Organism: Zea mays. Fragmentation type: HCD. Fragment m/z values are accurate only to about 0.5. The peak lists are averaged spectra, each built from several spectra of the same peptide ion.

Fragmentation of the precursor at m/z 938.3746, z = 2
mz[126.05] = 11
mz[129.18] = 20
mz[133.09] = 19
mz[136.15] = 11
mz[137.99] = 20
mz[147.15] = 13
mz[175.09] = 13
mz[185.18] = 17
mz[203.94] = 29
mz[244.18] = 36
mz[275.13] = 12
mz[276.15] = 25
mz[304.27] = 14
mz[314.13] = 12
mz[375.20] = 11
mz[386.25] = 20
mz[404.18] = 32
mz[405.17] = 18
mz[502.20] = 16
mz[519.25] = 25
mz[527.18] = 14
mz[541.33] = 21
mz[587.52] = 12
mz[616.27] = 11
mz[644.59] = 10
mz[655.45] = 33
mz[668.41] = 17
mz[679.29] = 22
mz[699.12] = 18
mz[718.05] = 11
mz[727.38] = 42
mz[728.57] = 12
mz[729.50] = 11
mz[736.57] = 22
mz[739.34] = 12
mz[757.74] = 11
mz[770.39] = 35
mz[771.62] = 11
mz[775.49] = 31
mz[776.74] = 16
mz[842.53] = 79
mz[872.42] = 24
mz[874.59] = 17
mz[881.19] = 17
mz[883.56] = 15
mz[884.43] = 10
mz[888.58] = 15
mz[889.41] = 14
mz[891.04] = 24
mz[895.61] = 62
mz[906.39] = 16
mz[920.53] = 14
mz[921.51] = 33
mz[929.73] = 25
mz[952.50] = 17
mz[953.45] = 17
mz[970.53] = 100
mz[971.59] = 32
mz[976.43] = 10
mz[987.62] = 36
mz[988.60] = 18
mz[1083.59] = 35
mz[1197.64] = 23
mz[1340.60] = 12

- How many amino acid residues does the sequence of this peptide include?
  It contains 15 residues.

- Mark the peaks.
    129.18 y1-18
  147.15 y1
  244.18 y2
  276.15 b2
  386.25 y3-18
  404.18 y3
  405.17 b3
  502.20 b4-17
  519.25 b4
  541.33 y4
  655.45 y5
  679.29 b5
  736.57 y12^2
  770.39 y6
  881.19 y14^2
  883.56 y7
  884.43 y7 13C
  906.39 b7
  929.73 p-18^2
  952.50 y8-18
  953.45 y8-17
  970.53 y8
  971.59 y8 13C
  976.43 b8-17
  1083.59 y9
  1197.64 y10
  1340.60 y11-17

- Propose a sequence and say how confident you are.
  DC[Carbamidomethyl]ENC[Carbamidomethyl]NISLDNHC[Carbamidomethyl]PK
ID confidence: 99%
Other candidates: nothing close